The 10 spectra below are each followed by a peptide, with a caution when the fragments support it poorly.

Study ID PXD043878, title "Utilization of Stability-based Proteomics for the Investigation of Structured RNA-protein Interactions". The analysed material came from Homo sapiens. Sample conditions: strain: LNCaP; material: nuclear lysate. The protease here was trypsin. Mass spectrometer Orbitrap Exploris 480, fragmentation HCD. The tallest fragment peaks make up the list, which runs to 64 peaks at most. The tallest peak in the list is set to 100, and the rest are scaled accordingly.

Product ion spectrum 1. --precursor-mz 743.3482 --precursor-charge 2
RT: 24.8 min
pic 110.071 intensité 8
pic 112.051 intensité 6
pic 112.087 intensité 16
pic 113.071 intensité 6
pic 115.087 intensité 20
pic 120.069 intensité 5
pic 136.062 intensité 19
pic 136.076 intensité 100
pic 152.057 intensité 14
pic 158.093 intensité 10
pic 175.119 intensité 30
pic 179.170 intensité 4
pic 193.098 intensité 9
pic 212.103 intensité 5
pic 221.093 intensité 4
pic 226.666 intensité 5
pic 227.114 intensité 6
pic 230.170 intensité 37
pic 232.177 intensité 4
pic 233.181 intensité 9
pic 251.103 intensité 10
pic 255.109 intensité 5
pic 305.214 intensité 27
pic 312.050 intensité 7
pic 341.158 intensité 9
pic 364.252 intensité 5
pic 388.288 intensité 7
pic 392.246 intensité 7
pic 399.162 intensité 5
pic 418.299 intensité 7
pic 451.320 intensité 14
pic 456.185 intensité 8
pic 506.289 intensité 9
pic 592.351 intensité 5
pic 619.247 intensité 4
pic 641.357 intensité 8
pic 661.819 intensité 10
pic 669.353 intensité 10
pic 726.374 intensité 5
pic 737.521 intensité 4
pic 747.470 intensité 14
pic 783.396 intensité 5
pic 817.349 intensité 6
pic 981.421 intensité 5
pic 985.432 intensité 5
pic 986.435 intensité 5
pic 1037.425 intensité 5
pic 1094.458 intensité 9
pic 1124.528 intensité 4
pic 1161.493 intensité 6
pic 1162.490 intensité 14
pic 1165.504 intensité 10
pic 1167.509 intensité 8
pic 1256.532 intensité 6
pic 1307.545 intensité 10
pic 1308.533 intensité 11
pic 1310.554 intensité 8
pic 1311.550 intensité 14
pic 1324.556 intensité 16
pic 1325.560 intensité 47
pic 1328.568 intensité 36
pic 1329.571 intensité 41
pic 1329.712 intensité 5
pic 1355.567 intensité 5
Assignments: 112.087 = imm. R-NH3, 136.076 = imm. Y, 305.214 = cleaved tag, 364.252 = a(1), 392.246 = b(1), 506.289 = b(3), 641.357 = a(4), 669.353 = b(4), 726.374 = b(5), 783.396 = b(6), 817.349 = y(7), 1037.425 = y(9), 1094.458 = y(10), 1124.528 = b(9)-NH3
Leading candidate: (tmtpro)-SGGYGGSRDYY, 0.80 / anything else, 0.20
Neutral mass: 1484.682 Da

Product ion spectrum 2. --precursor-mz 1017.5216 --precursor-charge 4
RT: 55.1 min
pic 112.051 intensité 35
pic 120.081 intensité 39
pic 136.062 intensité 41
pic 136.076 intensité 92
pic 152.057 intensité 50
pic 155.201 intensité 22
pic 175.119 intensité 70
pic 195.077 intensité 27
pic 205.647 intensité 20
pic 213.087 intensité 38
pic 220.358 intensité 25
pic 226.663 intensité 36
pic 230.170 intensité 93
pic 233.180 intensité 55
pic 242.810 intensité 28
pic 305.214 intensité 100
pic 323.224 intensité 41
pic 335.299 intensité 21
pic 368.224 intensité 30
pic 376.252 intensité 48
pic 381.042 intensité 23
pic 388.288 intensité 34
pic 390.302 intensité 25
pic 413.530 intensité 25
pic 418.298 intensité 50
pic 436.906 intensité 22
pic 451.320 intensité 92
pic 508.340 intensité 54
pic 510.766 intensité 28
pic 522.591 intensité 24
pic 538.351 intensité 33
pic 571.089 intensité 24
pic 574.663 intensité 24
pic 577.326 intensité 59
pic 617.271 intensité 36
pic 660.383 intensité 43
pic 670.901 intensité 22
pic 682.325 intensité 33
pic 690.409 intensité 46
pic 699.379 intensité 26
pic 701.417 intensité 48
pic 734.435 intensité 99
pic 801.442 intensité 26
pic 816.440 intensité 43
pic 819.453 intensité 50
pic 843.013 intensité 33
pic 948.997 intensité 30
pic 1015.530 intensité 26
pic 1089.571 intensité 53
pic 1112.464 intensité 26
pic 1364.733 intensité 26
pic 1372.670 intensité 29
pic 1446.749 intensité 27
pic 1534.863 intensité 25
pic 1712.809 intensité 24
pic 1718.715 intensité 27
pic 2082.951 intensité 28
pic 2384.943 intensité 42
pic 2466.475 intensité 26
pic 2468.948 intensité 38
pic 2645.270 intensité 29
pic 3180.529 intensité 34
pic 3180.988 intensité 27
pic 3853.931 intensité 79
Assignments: 136.076 = imm. Y, 305.214 = cleaved tag, 376.252 = b(1), 451.320 = y(1), 508.340 = y(2), 577.326 = b(3), 690.409 = b(4), 734.435 = y(4), 801.442 = b(5)-H2O, 819.453 = b(5)
Leading candidate: (tmtpro)-ASNLENSTYDLYTIPK(tmtpro)DADSQNPDAPEGK(tmtpro) as its M+1 isotope, 0.35 / (tmtpro)-ASNLENSTYDLYTIPK(tmtpro)DADSQN(deam)PDAPEGK(tmtpro), 0.35 / (tmtpro)-ASNLENSTYDLYTIPK(tmtpro)DADSQ(deam)NPDAPEGK(tmtpro), 0.15
Deamidation and a 13C precursor both add about 1 Da.
Protein: Coatomer subunit alpha (COPA, P53621); Position in protein: 383-411; Neutral mass: 4066.057 Da (M+1 peak)

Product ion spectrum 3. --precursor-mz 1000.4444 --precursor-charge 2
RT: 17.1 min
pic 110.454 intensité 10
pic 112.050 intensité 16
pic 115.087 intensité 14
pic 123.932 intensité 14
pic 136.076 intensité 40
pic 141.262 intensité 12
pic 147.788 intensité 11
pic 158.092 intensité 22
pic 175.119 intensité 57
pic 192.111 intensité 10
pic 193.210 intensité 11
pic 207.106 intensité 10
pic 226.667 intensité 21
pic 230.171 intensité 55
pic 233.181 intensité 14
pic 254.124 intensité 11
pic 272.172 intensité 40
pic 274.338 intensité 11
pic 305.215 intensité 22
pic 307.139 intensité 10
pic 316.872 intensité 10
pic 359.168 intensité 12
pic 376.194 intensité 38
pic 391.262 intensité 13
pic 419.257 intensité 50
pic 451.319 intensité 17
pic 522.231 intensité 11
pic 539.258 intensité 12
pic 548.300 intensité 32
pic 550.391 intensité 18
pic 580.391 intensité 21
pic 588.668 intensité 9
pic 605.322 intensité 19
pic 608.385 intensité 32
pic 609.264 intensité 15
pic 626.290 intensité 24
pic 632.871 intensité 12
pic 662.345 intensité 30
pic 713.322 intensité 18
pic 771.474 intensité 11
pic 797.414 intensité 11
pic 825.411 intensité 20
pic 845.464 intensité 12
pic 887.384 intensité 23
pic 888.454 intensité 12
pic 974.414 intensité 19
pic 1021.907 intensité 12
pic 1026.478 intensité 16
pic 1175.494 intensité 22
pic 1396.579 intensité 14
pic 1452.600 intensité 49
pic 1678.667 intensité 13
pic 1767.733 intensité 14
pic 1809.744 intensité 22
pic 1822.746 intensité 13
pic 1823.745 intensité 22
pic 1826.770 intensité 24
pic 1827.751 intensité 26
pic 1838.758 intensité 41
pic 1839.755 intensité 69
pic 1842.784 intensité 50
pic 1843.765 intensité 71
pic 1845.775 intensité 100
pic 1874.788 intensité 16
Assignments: 136.076 = imm. Y, 158.092 = y(1)-NH3, 175.119 = y(1), 305.215 = cleaved tag, 359.168 = y(4)-NH3, 376.194 = y(4), 391.262 = a(1), 419.257 = b(1), 522.231 = y(5)-NH3, 539.258 = y(5), 548.300 = b(2), 605.322 = b(3), 609.264 = y(6)-NH3, 626.290 = y(6), 662.345 = b(4), 713.322 = y(7), 797.414 = a(5), 825.411 = b(5), 887.384 = y(9), 974.414 = y(10), 1026.478 = b(8), 1175.494 = y(13), 1452.600 = y(16)
Leading candidate: (tmtpro)-NQ(deam)GGYGGSSSSSSYGSGR, 0.95
Modified residues: a TMTpro tag on the N-terminus and deamidation on Q2; Chemical formula: C74[13C]7H123N23[15N]2O34; Matched intensity: 38%; Neutral mass: 1998.874 Da; Order taken from the database: G6-S8, G15-G17

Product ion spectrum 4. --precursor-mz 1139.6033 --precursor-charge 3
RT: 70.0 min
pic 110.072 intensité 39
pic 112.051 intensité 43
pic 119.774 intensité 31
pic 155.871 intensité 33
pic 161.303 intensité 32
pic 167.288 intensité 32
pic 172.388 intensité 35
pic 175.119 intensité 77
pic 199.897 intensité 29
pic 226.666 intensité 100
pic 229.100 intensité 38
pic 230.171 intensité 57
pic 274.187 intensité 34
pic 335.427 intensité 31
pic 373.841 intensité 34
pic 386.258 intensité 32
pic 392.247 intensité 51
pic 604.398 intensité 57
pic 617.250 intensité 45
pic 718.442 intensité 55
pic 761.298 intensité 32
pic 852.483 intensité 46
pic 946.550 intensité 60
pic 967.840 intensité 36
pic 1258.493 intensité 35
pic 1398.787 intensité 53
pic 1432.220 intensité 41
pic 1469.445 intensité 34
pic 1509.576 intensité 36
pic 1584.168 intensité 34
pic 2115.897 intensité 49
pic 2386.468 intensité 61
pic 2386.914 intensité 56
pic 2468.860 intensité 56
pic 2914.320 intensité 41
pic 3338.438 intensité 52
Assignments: 175.119 = y(1), 274.187 = y(2), 392.247 = b(1), 604.398 = b(3), 718.442 = b(4), 946.550 = b(6), 1398.787 = y(9)
Leading candidate: (tmtpro)-SIVNLDSPMVSPPPDYPGEFFK(tmtpro)DVR as its M+2 isotope, 0.90
Modified residues: a TMTpro tag on the N-terminus and a TMTpro tag on K22; Chemical formula: C144[13C]14H242N32[15N]4O45S; Matched intensity: 24%; Protein: Protein strawberry notch homolog 1 (SBNO1, A3KN83); Position in protein: 1052-1076; Neutral mass: 3415.788 Da (M+2 peak); Order taken from the database: I2-V3, L5-D6, S7-Y16, P17-D23

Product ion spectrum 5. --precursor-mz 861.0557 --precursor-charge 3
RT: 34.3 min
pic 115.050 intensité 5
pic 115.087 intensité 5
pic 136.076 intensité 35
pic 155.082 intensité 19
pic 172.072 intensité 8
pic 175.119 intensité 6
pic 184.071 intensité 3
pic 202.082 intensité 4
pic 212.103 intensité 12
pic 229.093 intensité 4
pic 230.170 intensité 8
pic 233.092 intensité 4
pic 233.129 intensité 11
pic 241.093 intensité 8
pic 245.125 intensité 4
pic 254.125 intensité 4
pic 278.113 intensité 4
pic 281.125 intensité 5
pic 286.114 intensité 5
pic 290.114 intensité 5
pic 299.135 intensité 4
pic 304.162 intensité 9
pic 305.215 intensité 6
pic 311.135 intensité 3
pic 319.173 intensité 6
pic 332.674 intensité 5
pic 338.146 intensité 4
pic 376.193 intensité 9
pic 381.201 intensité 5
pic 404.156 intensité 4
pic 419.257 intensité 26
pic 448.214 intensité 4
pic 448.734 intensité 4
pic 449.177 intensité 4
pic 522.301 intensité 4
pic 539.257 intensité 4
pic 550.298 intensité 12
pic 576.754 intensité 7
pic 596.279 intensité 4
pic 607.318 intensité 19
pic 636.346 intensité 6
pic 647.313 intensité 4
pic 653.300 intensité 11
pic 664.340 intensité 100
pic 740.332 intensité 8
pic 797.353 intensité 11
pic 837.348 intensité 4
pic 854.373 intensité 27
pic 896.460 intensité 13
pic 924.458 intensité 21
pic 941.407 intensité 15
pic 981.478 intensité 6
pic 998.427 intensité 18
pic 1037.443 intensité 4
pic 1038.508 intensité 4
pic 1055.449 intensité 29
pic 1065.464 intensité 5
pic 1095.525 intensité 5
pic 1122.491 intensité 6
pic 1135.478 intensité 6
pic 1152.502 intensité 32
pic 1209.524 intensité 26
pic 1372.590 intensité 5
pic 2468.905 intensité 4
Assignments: 115.050 = int(GG), 136.076 = imm. Y, 155.082 = int(GP), 172.072 = int(GN), 184.071 = int(GGS-H2O), 202.082 = int(GGS), 212.103 = int(GGP), 229.093 = int(GGN), 245.125 = y(2)-NH3, 278.113 = int(NY), 286.114 = int(GGGN), 299.135 = int(PGGS), 305.215 = cleaved tag, 319.173 = y(3), 376.193 = y(4), 419.257 = b(1), 522.301 = a(2), 539.257 = y(5), 550.298 = b(2), 576.754 = y(14) 2+, 596.279 = y(6), 607.318 = b(3), 636.346 = a(4), 647.313 = b(4)-NH3, 653.300 = y(7), 664.340 = b(4), 740.332 = y(8), 797.353 = y(9), 837.348 = y(10)-NH3, 854.373 = y(10), 896.460 = a(6), 924.458 = b(6), 941.407 = y(11), 981.478 = b(7), 998.427 = y(12), 1037.443 = y(13)-H2O, 1038.508 = b(8), 1055.449 = y(13), 1095.525 = b(9), 1135.478 = y(14)-NH3, 1152.502 = y(14), 1209.524 = y(15), 1372.590 = y(16)
Leading candidate: (tmtpro)-NMGGPYGGGNYGPGGSGGSGGYGGRS, 0.99
Modified residues: a TMTpro tag on the N-terminus; Chemical formula: C101[13C]7H158N32[15N]2O38S; Matched intensity: 83%; Protein: Heterogeneous nuclear ribonucleoproteins A2/B1 (HNRNPA2B1, P22626); Position in protein: 326-351; Neutral mass: 2580.145 Da; Order taken from the database: P5-Y6, G24-S26

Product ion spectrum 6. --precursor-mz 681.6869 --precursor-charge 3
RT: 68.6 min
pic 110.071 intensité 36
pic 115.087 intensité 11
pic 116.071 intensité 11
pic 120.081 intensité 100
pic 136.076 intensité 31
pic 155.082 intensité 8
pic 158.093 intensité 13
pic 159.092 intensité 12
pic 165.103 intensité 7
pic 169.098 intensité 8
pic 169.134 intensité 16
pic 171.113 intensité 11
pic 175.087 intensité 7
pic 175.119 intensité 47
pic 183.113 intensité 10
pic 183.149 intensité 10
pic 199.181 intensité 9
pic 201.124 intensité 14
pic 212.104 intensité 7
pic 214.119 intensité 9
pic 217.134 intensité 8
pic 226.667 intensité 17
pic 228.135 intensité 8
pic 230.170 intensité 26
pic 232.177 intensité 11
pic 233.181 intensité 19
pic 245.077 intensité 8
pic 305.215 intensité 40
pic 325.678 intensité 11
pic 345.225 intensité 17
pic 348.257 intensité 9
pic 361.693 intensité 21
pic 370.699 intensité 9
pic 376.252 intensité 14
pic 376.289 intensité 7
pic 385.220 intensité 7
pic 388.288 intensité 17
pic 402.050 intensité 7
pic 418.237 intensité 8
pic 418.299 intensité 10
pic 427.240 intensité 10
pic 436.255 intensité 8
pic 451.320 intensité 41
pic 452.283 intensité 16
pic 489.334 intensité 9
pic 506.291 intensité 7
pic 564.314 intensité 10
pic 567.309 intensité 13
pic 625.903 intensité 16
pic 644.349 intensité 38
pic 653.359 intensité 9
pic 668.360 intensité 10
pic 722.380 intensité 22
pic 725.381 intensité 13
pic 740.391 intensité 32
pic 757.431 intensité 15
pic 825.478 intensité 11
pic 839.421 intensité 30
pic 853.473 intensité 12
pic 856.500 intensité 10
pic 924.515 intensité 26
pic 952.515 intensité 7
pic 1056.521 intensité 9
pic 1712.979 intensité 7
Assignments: 120.081 = imm. F, 158.093 = y(1)-NH3, 175.119 = y(1), 228.135 = int(IGG), 305.215 = cleaved tag, 345.225 = y(3), 452.283 = b(1), 567.309 = b(2), 644.349 = y(7), 668.360 = b(3), 725.381 = b(4), 757.431 = y(8), 839.421 = b(5), 856.500 = y(9), 924.515 = a(6), 952.515 = b(6)
Leading candidate: (tmtpro)-FDTGNLCMVIGGANLGR as its M+1 isotope, 0.99
Modified residues: a TMTpro tag on the N-terminus; Chemical formula: C81[13C]7H145N23[15N]2O26S2; Matched intensity: 39%; Protein: Small ribosomal subunit protein eS4, Y isoform 1 (RPS4Y1, P22090); Position in protein: 175-191; Neutral mass: 2042.039 Da (M+1 peak); Order taken from the database: C7-M8, G11-N14, L15-G16

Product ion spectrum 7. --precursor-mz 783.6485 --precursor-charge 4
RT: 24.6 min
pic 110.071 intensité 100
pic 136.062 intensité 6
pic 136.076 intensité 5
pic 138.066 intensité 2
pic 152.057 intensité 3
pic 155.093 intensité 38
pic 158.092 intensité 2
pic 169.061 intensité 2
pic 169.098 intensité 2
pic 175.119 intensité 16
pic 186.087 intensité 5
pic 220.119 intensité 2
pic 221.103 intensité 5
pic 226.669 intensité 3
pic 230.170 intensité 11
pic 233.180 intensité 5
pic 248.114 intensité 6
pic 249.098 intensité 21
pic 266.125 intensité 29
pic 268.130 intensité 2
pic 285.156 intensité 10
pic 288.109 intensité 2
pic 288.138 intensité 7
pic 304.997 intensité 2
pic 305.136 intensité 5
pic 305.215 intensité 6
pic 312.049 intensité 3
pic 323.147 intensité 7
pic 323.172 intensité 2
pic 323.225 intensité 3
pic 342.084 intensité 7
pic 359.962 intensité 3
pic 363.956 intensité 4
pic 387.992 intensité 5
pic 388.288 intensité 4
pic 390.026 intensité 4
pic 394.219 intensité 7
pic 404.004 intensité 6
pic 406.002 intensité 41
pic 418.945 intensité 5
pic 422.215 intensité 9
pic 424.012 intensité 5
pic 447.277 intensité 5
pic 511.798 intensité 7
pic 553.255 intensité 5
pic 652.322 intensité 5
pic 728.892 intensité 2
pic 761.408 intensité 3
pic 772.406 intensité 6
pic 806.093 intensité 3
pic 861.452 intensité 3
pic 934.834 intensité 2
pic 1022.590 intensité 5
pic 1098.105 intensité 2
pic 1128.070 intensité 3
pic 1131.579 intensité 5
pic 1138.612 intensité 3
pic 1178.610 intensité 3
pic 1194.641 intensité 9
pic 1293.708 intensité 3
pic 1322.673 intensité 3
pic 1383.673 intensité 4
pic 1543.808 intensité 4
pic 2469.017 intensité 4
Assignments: 110.071 = imm. H, 136.076 = imm. Y, 158.092 = y(1)-NH3, 175.119 = y(1), 186.087 = int(QG), 248.114 = b(2)-H2O, 249.098 = b(2)-NH3, 266.125 = b(2), 285.156 = int(QGV), 288.138 = int(GVM), 305.136 = b(3)-H2O, 305.215 = cleaved tag, 323.147 = b(3), 394.219 = a(4), 422.215 = b(4), 447.277 = y(5) 2+, 511.798 = y(6) 2+, 553.255 = b(5), 652.322 = b(6), 728.892 = y(10) 2+, 772.406 = y(11) 2+, 1022.590 = y(6), 1138.612 = y(15) 2+, 1194.641 = y(8), 1293.708 = y(9), 1543.808 = y(11)
Leading candidate: HQGVMVGM(ox)GQK(tmtpro)DSYVGDEAQSK(tmtpro)R, 0.99
Modified residues: oxidation on M8, a TMTpro tag on K11 and a TMTpro tag on K22; Chemical formula: C119[13C]14H217N35[15N]4O43S2; Matched intensity: 58%; Neutral mass: 3130.565 Da; Order taken from the database: H1-Q2, G7-M8, G9-D12, G16-D17, A19-K22

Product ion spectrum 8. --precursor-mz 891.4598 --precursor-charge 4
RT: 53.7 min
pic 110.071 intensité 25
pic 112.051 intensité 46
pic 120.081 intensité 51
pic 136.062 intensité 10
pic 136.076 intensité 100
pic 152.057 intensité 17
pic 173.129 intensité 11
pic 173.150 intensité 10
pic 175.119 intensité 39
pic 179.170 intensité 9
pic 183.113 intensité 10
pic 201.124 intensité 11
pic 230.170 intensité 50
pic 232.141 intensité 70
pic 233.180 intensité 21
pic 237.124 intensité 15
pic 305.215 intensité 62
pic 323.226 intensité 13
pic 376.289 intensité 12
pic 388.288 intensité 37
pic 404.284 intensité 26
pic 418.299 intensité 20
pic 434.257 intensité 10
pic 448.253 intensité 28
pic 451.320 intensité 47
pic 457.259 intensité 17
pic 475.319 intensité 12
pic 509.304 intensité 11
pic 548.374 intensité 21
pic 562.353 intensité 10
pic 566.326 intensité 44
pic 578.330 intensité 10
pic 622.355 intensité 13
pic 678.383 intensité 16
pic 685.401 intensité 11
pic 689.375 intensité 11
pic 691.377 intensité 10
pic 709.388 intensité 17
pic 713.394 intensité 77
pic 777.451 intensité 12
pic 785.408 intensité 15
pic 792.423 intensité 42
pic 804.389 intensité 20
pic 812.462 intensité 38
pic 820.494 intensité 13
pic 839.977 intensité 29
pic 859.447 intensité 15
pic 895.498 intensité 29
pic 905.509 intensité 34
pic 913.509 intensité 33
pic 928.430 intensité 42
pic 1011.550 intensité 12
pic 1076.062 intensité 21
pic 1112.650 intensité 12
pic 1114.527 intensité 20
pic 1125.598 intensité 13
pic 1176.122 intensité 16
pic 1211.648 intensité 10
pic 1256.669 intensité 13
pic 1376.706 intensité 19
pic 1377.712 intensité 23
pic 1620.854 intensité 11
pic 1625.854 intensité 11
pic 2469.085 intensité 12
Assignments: 110.071 = imm. H, 120.081 = imm. F, 136.076 = imm. Y, 175.119 = y(1), 232.141 = y(2), 305.215 = cleaved tag, 509.304 = b(2), 566.326 = b(3), 685.401 = a(4), 713.394 = b(4), 792.423 = y(11)-NH3 2+, 812.462 = b(5), 895.498 = b(6)-H2O, 913.509 = b(6), 1112.650 = y(7)
Leading candidate: (tmtpro)-GFGFVTYATVEEVDAAM(ox)NARPHK(tmtpro)VDGR as its M+1 isotope, 0.50 / (tmtpro)-GFGFVTYATVEEVDAAM(ox)N(deam)ARPHK(tmtpro)VDGR, 0.40
Deamidation and a 13C precursor both add about 1 Da.
Neutral mass: 3561.810 Da (M+1 peak)

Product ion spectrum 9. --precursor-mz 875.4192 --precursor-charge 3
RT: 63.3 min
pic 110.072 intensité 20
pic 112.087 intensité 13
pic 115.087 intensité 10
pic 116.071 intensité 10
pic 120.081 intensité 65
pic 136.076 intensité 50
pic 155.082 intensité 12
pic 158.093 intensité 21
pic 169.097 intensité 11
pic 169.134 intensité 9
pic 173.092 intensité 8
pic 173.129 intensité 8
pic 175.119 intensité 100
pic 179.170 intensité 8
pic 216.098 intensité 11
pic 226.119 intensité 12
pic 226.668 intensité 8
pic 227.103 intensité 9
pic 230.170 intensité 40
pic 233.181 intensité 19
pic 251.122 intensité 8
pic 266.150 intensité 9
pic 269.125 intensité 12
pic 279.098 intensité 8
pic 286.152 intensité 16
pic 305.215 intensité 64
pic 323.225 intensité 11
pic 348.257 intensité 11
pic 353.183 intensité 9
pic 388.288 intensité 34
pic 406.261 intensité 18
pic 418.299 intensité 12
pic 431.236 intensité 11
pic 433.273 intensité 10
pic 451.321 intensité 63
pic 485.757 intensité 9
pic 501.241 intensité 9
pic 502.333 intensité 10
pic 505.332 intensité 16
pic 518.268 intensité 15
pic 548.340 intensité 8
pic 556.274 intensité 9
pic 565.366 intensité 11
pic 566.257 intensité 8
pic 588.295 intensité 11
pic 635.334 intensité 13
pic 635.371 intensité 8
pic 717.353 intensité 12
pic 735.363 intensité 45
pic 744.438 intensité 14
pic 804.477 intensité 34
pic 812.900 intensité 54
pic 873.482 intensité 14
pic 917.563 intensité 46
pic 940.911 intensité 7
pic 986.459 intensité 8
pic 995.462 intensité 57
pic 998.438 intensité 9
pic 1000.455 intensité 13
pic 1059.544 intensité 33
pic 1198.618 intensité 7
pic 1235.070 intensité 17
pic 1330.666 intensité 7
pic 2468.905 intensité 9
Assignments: 112.087 = imm. R-NH3, 120.081 = imm. F, 136.076 = imm. Y, 158.093 = y(1)-NH3, 175.119 = y(1), 216.098 = int(SGA), 251.122 = y(5)-NH3 2+, 279.098 = int(YD), 286.152 = y(2)-NH3, 305.215 = cleaved tag, 431.236 = y(4), 433.273 = b(1), 501.241 = y(5)-NH3, 518.268 = y(5), 566.257 = int(MFMR), 635.334 = b(3), 744.438 = y(7), 812.900 = y(14) 2+, 873.482 = y(8), 940.911 = b(13) 2+, 986.459 = y(17)-H2O 2+, 995.462 = y(17) 2+, 1000.455 = b(6), 1059.544 = y(10), 1198.618 = y(11)-NH3
Leading candidate: (tmtpro)-QSN(deam)SYDMFMRGEEILSGAQR, 0.90
Modified residues: a TMTpro tag on the N-terminus and deamidation on N3; Chemical formula: C104[13C]7H175N29[15N]2O38S2; Matched intensity: 50%; Protein: Aspartate--tRNA ligase, cytoplasmic (DARS1, P14868); Position in protein: 412-431; Neutral mass: 2623.236 Da; Order taken from the database: S2-N3, S4-D6, M7-R10, G11-E12, G17-Q19

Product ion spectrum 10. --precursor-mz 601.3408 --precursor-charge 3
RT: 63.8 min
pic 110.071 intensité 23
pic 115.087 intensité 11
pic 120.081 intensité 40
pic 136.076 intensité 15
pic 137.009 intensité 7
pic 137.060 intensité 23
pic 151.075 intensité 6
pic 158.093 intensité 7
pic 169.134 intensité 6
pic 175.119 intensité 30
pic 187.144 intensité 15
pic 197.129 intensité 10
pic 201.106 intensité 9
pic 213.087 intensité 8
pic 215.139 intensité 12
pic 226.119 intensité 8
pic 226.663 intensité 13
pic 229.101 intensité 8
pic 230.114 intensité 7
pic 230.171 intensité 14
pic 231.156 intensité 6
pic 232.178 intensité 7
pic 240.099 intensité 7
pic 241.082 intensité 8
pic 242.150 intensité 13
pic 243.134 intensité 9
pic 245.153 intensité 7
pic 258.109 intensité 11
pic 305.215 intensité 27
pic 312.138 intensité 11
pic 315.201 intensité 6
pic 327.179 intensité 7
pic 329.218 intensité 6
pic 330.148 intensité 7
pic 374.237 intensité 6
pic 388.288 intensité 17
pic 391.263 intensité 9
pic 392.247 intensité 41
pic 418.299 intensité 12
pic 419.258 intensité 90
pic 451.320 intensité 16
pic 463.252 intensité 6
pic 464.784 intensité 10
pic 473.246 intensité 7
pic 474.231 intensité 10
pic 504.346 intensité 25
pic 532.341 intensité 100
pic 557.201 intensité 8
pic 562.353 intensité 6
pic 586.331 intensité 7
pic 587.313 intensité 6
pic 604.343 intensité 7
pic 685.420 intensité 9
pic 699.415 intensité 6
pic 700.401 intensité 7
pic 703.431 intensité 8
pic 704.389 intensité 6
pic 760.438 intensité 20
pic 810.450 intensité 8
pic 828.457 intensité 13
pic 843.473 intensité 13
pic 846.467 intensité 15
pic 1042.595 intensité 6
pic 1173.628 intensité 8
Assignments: 158.093 = y(1)-NH3, 169.134 = int(T(-h2o)L-CO), 175.119 = y(1), 197.129 = int(T(-h2o)L), 201.106 = int(PM-CO), 215.139 = int(LE-CO), 229.101 = int(PM), 242.150 = int(LQ), 243.134 = int(LE), 305.215 = cleaved tag, 312.138 = int(PMT(-h2o)), 391.263 = a(1), 419.258 = b(1), 473.246 = y(4)-H2O, 474.231 = y(4)-NH3, 504.346 = a(2), 532.341 = b(2), 586.331 = y(5)-H2O, 587.313 = y(10) 2+, 604.343 = y(5), 699.415 = y(6)-H2O, 700.401 = y(6)-NH3, 760.438 = b(4), 828.457 = y(7)-H2O, 843.473 = b(5), 846.467 = y(7), 1042.595 = y(9), 1173.628 = y(10)
Leading candidate: (tmtpro)-NIPMT(-h2o)LELLQSTR, 0.45 / (tmtpro)-NIPMTLELLQST(-h2o)R, 0.25 / (tmtpro)-NIPMTLELLQS(-h2o)TR, 0.10 / (tmtpro)-NIPMTLE(-h2o)LLQSTR, 0.10 / anything else, 0.10
The fragments leave the site open.
Protein: Transcription elongation factor A protein 1 (TCEA1, P23193); Position in protein: 33-45; Neutral mass: 1801.001 Da